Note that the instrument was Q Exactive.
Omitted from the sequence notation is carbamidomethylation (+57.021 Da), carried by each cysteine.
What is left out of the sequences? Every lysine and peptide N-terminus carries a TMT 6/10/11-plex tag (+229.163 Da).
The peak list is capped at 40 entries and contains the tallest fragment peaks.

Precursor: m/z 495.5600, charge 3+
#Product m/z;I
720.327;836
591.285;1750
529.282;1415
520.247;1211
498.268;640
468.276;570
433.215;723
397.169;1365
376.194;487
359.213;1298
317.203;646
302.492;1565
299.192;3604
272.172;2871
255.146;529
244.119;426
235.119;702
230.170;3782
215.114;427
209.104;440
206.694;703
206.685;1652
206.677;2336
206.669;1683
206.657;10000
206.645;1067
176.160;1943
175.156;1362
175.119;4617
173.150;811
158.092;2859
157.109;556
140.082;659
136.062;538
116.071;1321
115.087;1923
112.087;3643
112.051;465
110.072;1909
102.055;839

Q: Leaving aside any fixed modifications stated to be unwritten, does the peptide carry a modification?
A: Yes (phosphorylation on S1).

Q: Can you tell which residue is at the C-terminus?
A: Arginine (R)

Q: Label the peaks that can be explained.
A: 102.055 [imm E], 112.087 [imm R-NH3], 157.109 [y(1)-H2O], 158.092 [y(1)-NH3], 175.119 [y(1)], 215.114 [y(2)-NH3], 230.170 [tag ion], 376.194 [y(4)], 397.169 [b(1)], 433.215 [y(5)], 520.247 [y(6)], 591.285 [y(7)], 720.327 [y(8)]

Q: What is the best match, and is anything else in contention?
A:
1) S(ph)PDREASGSGGR (prob. 99%)

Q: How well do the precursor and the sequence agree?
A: We calculate m/z 495.5613, so the error is -2.5 ppm.

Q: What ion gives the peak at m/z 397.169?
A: m/z 397.169 is b(1): the first residue (S), charge 1+.